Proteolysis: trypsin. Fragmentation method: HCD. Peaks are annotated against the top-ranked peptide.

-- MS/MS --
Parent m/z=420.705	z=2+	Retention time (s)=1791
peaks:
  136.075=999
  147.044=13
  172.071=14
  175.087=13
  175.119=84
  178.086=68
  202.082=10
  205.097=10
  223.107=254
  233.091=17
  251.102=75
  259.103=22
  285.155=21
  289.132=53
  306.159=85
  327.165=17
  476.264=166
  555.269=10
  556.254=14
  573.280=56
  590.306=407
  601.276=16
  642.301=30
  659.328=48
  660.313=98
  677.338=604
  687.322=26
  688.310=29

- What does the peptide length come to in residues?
  7 residues.

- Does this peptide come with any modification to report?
  No, nothing to report.

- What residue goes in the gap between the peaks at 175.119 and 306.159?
  Gap: 131.040 | Match: methionine (M) | Residue mass: 131.040

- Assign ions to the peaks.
  imm(Y)	136.075
y6	677.338
y5	590.306
a2	223.107
y4	476.264
y6-NH3	660.313
y2	306.159
y1	175.119
b2	251.102
y5-NH3	573.280
y2-NH3	289.132
y6-H2O	659.328
int. SNG	259.103
int. NGI	285.155
b2-H2O	233.091
int. NG	172.071
int. SN	202.082

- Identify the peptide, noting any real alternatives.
  1. YSNGIMR [99%]

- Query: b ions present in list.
  b2.

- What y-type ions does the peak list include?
  y1, y2, y4, y5 and y6.

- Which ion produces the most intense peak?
  The peak at m/z 136.075 is assigned to imm(Y), which represents the immonium ion of tyrosine.

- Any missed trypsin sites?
  None were missed.